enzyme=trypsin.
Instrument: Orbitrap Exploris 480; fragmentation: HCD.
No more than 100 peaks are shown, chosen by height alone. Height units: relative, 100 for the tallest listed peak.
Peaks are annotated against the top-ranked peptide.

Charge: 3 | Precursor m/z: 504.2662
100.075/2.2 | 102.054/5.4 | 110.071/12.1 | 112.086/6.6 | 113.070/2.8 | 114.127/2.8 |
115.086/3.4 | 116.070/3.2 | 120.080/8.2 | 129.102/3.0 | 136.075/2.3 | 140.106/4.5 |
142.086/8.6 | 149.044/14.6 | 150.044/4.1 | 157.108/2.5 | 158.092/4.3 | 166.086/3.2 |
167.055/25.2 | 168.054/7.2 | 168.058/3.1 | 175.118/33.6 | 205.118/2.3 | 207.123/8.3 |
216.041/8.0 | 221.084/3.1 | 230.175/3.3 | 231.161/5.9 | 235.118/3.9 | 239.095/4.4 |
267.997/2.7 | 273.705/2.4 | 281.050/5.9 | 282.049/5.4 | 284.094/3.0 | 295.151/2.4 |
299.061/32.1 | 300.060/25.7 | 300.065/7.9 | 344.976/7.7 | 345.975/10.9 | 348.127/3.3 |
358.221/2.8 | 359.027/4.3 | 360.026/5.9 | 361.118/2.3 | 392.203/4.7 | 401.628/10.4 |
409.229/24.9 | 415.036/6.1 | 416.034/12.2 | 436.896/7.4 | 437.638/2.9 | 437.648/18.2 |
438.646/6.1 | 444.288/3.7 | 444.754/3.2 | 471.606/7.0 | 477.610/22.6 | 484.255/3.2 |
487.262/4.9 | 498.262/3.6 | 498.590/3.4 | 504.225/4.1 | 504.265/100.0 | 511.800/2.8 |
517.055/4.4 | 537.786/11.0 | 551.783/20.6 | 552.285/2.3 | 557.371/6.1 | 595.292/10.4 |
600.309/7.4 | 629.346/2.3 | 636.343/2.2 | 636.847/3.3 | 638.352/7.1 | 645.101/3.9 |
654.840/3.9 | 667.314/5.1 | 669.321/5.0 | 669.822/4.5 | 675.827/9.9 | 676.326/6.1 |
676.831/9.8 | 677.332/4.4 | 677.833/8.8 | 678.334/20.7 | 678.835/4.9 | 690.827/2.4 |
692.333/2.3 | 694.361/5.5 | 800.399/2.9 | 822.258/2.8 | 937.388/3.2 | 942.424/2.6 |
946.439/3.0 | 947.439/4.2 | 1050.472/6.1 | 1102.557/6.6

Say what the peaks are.
y1 at 175.118 | y3 at 409.229 | y3^2+ at 205.118 | y5 at 595.292 | y6 at 694.361 | y7 at 937.388 | y8 at 1050.472 | b1^2+ at 231.161 | b5^2+ at 487.262 | b6 at 1102.557 | b6^2+ at 551.783 | b7^2+ at 600.309 | y1-H2O at 157.108 | y1-NH3 at 158.092 | y2-NH3 at 295.151 | y3-NH3 at 392.203 | b2-NH3 at 557.371 | b3-NH3 at 800.399 | prec-H3PO4^3+ at 471.606 | prec-H2O^3+ at 498.262 | prec-NH3^3+ at 498.590 | prec^3+ at 504.265 | E immonium at 102.054 | H immonium at 110.071 | R-NH3 immonium at 112.086 | Y immonium at 136.075 | Y(ph) immonium at 216.041 | b6^2+ isotope at 552.285

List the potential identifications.
(tmtpro)-RLY(ph)VGEPHR
Conf.: 0.99
Next best: none in contention

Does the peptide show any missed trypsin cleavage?
Cleavage did not occur after R1; the total is 1.

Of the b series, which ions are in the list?
b1, b5, b6 and b7.